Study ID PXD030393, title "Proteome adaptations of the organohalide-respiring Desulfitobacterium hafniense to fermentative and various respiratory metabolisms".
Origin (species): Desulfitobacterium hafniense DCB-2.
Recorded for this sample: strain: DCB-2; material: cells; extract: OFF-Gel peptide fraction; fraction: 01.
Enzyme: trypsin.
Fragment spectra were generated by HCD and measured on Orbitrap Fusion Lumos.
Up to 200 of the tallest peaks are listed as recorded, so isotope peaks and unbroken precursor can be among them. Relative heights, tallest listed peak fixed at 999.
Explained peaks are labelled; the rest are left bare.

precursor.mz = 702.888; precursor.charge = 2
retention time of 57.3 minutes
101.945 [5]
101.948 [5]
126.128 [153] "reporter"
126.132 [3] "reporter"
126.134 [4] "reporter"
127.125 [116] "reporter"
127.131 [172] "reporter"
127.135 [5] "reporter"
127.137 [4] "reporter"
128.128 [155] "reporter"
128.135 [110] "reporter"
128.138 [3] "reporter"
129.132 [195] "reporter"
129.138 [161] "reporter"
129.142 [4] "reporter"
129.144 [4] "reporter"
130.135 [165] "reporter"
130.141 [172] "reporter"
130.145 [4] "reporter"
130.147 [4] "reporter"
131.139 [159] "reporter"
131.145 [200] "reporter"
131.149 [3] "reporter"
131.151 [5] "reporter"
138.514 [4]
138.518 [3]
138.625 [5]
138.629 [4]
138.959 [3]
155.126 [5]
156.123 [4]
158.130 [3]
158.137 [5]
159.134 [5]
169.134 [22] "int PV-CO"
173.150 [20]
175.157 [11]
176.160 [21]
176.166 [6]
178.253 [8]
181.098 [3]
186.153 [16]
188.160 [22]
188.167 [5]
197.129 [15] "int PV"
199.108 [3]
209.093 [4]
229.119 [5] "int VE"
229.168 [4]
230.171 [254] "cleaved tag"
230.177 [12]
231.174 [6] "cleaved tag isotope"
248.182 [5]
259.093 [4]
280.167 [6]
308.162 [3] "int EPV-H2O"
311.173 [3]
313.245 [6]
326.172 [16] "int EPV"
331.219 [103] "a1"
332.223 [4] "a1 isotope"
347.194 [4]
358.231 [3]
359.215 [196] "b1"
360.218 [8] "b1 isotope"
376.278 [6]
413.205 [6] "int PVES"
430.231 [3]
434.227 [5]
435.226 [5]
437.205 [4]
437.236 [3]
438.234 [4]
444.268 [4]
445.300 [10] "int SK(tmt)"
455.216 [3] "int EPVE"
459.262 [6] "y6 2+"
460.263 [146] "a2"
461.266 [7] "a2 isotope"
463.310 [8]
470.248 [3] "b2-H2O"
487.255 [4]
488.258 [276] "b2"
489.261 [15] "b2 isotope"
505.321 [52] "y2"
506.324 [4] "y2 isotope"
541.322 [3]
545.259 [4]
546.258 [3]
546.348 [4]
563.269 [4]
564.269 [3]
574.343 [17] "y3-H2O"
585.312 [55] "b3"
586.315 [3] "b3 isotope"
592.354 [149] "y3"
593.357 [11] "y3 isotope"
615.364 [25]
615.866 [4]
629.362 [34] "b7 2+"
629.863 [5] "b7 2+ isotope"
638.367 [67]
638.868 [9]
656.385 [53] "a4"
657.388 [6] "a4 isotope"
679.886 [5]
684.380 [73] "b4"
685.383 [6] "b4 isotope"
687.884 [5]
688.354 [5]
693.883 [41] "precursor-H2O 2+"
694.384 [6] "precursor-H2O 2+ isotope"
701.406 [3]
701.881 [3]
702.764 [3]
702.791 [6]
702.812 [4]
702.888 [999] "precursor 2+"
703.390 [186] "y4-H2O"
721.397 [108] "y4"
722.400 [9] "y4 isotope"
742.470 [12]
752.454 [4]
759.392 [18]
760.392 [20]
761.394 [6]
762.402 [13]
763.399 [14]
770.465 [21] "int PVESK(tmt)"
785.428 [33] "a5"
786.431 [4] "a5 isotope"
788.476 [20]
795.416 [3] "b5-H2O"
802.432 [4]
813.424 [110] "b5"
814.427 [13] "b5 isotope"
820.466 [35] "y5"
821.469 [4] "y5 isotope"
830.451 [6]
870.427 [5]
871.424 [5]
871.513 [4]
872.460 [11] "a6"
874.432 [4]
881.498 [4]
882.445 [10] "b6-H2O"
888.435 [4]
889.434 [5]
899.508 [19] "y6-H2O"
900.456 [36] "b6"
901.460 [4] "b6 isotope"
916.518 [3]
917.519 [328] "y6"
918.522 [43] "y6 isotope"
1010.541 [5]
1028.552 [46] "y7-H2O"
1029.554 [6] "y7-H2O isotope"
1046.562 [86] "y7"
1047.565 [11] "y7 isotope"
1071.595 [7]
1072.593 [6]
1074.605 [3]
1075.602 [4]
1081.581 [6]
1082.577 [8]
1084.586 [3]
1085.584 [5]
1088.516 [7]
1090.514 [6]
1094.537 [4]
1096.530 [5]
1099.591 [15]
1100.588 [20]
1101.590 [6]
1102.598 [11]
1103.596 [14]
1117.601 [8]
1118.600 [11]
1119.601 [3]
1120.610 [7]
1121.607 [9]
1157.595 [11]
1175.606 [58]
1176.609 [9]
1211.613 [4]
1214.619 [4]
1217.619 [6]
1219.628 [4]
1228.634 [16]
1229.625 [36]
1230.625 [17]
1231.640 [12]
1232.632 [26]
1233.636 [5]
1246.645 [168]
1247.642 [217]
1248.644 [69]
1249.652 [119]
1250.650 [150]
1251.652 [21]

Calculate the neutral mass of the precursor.
The calculation (m/z − 1.00728) × 2 returns 1403.761 Da.

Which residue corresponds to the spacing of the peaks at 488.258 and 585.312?
That is a gap of 97.054, so it matches proline (P) (residue mass 97.053).

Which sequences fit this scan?
(tmt)-EEPVESK(tmt)E
Conf.: 99%
Not ruled out: none found

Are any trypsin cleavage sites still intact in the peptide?
The number of missed sites is 1: after K7.

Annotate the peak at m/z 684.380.
The peak at m/z 684.380 belongs to b4, i.e. the first 4 residues (EEPV), charge 1+.

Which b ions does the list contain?
b1, b2, b3, b4, b5, b6 and b7.

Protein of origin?
Sec-independent protein translocase protein TatA (tatA, B8G0N0), residues 74 to 81.